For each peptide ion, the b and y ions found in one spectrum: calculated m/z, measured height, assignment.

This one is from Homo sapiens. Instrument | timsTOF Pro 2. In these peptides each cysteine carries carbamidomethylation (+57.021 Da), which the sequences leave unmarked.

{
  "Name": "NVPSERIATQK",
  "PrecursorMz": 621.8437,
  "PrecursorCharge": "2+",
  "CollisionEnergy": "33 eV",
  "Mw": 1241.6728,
  "data": [[311.171, 46, "b3"], [560.340, 36, "y5"], [683.347, 36, "b6"], [932.516, 24, "y8"], [968.516, 28, "b9"], [1029.569, 100, "y9"], [1096.575, 31, "b10"]]
}

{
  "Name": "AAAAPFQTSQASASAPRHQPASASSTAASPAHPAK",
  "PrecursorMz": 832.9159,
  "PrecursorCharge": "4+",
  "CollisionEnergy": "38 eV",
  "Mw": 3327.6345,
  "data": [[214.119, 87, "b3"], [285.156, 98, "b4"], [315.203, 51, "y3"], [425.233, 17, "y9++"], [452.262, 82, "y4"], [620.352, 76, "y6"], [707.383, 57, "y7"], [758.383, 34, "b8"], [778.421, 100, "y8"], [845.415, 50, "b9"], [849.458, 47, "y9"], [985.004, 64, "y20++"], [1064.038, 78, "y22++"], [1103.043, 45, "b23++"], [1178.591, 7, "y25++"], [1240.599, 43, "b26++"], [1276.118, 36, "b27++"]]
}

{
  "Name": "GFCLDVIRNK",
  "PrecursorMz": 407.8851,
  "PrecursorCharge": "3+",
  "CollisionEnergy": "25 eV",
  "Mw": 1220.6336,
  "data": [[365.128, 63, "b3"], [417.257, 100, "y3"], [509.279, 70, "y8++"], [530.341, 79, "y4"], [744.436, 60, "y6"]]
}

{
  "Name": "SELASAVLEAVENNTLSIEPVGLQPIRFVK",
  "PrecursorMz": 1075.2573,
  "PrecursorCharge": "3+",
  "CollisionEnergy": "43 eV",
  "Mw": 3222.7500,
  "data": [[401.203, 41, "b4"], [559.272, 47, "b6"], [691.911, 100, "y12++"], [771.425, 41, "b8"], [971.504, 63, "b10"], [1013.078, 76, "y18++"], [1070.573, 49, "b11"], [1162.652, 62, "y21++"], [1199.615, 10, "b12"], [1227.174, 83, "y22++"], [1333.250, 77, "y24++"]]
}

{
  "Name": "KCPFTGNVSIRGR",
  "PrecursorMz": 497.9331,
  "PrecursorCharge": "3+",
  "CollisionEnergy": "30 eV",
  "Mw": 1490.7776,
  "data": [[232.140, 8, "y2"], [251.166, 5, "y4++"], [289.133, 13, "b2"], [294.682, 10, "y5++"], [344.217, 8, "y6++"], [388.242, 5, "y3"], [401.238, 6, "y7++"], [403.187, 10, "b7++"], [429.749, 12, "y8++"], [480.273, 14, "y9++"], [533.254, 7, "b4"], [553.807, 39, "y10++"], [588.358, 5, "y5"], [602.333, 100, "y11++"], [634.302, 4, "b5"], [682.349, 36, "y12++"], [687.426, 10, "y6"], [801.469, 6, "y7"], [805.366, 4, "b7"], [858.490, 10, "y8"], [959.538, 9, "y9"], [1106.607, 3, "y10"], [1203.659, 5, "y11"]]
}

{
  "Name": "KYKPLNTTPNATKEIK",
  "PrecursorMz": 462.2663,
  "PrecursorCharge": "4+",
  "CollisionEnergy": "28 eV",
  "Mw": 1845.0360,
  "data": [[420.261, 52, "b3"], [473.771, 18, "b8++"], [517.334, 100, "y4"], [579.319, 66, "b10++"], [618.382, 62, "y5"], [630.397, 35, "b5"], [689.419, 73, "y6"], [713.899, 90, "y13++"], [744.440, 82, "b6"], [845.488, 74, "b7"], [900.515, 48, "y8"]]
}

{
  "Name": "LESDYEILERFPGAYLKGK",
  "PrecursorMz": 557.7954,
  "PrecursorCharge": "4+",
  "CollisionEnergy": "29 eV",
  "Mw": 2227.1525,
  "data": [[243.134, 23, "b2"], [330.166, 50, "b3"], [332.229, 27, "y3"], [417.248, 30, "y8++"], [445.193, 28, "b4"], [445.313, 37, "y4"], [568.832, 38, "y10++"], [608.256, 45, "b5"], [608.377, 33, "y5"], [624.809, 42, "b10++"], [633.354, 70, "y11++"], [679.414, 31, "y6"], [689.896, 100, "y12++"], [736.435, 24, "y7"], [737.299, 16, "b6"], [746.438, 61, "y13++"], [775.380, 37, "b13++"], [810.959, 63, "y14++"], [833.488, 16, "y8"], [850.383, 41, "b7"], [892.491, 33, "y15++"], [950.004, 54, "y16++"], [993.520, 37, "y17++"], [1041.531, 36, "b18++"]]
}

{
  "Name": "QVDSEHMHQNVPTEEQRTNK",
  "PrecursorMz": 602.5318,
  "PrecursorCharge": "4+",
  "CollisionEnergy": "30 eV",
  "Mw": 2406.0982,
  "data": [[388.206, 100, "y6++"], [482.701, 74, "b8++"], [503.252, 88, "y8++"], [551.778, 64, "y9++"], [601.312, 55, "y10++"], [603.751, 35, "b10++"], [646.363, 35, "y5"], [722.363, 69, "y12++"], [775.406, 29, "y6"], [790.892, 51, "y13++"], [904.448, 27, "y7"], [924.942, 69, "y15++"], [1005.496, 31, "y8"], [1102.549, 25, "y9"], [1201.617, 36, "y10"]]
}

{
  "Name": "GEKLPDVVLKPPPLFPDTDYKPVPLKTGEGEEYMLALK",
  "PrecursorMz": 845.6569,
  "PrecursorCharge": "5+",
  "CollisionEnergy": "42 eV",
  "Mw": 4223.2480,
  "data": [[428.250, 100, "b4"], [444.318, 48, "y4"], [575.359, 89, "y5"], [738.422, 46, "y6"], [839.940, 84, "y15++"], [938.000, 91, "y17++"], [1002.048, 77, "y18++"], [1079.646, 53, "b10"]]
}

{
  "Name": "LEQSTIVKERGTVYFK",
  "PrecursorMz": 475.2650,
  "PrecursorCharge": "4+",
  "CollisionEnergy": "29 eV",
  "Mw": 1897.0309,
  "data": [[294.181, 36, "y2"], [371.193, 49, "b3"], [435.745, 73, "y7++"], [457.245, 96, "y3"], [500.267, 86, "y8++"], [564.314, 100, "y9++"], [613.848, 90, "y10++"], [670.390, 36, "y11++"], [671.870, 79, "b12++"], [714.382, 17, "y6"], [720.914, 55, "y12++"], [764.430, 91, "y13++"], [999.526, 46, "y8"], [1127.621, 80, "y9"], [1226.689, 12, "y10"]]
}